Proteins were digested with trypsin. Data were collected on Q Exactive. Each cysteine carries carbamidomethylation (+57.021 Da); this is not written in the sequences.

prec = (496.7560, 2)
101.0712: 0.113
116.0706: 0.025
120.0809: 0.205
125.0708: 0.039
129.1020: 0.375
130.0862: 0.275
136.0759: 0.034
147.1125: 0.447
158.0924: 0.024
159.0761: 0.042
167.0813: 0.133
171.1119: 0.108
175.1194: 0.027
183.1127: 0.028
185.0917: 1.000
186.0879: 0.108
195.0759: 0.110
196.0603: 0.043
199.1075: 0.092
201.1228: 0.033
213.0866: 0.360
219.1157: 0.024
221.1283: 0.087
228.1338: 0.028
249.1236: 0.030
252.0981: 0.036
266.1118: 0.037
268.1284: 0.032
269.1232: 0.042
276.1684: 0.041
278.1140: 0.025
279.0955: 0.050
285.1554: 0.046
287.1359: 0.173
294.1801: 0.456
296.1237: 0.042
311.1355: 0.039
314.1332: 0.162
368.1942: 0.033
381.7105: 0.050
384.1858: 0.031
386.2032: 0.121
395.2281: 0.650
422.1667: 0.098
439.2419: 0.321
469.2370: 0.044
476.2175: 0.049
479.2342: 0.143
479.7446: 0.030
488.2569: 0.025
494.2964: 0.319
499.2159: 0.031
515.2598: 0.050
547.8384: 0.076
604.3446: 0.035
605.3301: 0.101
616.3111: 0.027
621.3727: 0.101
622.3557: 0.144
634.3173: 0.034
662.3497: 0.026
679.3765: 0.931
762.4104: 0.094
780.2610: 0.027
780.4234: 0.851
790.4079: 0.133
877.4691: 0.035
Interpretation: DPTGQVTFK (prob. 0.99)
Modified residues: none | Elemental formula: C44H69N11O15 | Calculated monoisotopic mass: 991.4975 Da | Precursor mass error: -0.0 ppm | Explained intensity: 85% | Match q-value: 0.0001 | Residues whose order the peaks leave open: none
Annotated peaks: 101.0712 (immonium Q), 120.0809 (immonium F), 129.1020 (y1-H2O), 130.0862 (y1-NH3), 147.1125 (y1), 158.0924 (int. GQ-CO), 159.0761 (int. TG), 171.1119 (int. PT-CO), 183.1127 (int. VT-H2O), 185.0917 (a2), 186.0879 (int. GQ), 195.0759 (b2-H2O), 199.1075 (int. PT), 201.1228 (int. VT), 213.0866 (b2), 221.1283 (int. TF-CO), 228.1338 (int. QV), 249.1236 (int. TF), 269.1232 (int. TGQ-H2O), 276.1684 (y2-H2O), 285.1554 (int. GQV), 287.1359 (int. TGQ), 294.1801 (y2), 296.1237 (b3-H2O), 314.1332 (b3), 381.7105 (y7-H2O 2+), 384.1858 (int. PTGQ), 386.2032 (int. TGQV), 395.2281 (y3), 439.2419 (y8 2+), 494.2964 (y4), 499.2159 (b5), 604.3446 (y5-H2O), 605.3301 (y5-NH3), 622.3557 (y5), 662.3497 (y6-NH3), 679.3765 (y6), 762.4104 (y7-H2O), 780.4234 (y7), 877.4691 (y8)